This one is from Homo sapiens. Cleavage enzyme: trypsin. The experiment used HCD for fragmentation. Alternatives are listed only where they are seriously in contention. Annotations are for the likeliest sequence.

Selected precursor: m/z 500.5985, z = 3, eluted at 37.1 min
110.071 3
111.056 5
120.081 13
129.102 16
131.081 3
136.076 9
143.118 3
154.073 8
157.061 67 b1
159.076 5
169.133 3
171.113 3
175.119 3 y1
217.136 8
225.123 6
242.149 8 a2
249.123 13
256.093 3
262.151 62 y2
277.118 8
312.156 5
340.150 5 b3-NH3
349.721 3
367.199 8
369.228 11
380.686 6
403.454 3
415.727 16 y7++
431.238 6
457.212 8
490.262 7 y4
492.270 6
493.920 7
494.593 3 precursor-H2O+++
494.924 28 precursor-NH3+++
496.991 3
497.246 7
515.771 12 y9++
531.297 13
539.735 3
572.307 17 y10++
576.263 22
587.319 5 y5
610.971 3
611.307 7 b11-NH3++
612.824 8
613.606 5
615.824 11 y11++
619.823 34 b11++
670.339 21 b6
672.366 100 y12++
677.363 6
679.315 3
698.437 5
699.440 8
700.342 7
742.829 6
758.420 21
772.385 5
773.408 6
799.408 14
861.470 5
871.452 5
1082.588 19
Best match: [+42.0106]-NLSIAESRPLDSR
ID confidence: secure
Elemental formula: C62H106N20O23
Error: -0.2 ppm
Intensity explained: 54%
Bonds covered: 9 of 12
Protein: Protocadherin alpha-4 (PCDHA4, Q9UN74)
Taxon: Homo sapiens
Neutral mass: 1498.774 Da